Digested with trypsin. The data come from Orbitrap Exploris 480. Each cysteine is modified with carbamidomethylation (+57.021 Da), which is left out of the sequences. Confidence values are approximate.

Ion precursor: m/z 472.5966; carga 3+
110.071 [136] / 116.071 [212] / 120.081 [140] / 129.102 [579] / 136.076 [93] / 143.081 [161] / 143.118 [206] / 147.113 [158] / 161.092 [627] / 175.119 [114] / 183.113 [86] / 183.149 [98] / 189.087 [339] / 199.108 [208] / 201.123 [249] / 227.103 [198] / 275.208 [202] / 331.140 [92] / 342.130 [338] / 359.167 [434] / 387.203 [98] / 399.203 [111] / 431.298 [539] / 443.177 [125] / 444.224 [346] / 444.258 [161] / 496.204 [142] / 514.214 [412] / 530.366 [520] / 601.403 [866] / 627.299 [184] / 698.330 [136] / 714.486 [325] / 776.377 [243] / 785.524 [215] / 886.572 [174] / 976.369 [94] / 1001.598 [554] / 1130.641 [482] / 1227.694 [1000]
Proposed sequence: TSPEDTAIAVGVKK
Confidence: firm
Elemental formula: C61H106N16O22; Calculated monoisotopic mass: 1414.7668 Da; Bonds covered: 11 of 13; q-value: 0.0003; Measured neutral mass: 1414.768 Da
Marked peaks: y1 147.113 | y2 275.208 | y4 431.298 | y5 530.366 | y6 601.403 | y7 714.486 | y8 785.524 | y9 886.572 | y10 1001.598 | y11 1130.641 | y12 1227.694 | b2 189.087 | y1-18 129.102 | a2 161.092 | internal-PE-28 199.108 | internal-PE 227.103 | internal-PED 342.130 | internal-PEDT 443.177 | internal-PEDTA 514.214 | internal-PEDTAI 627.299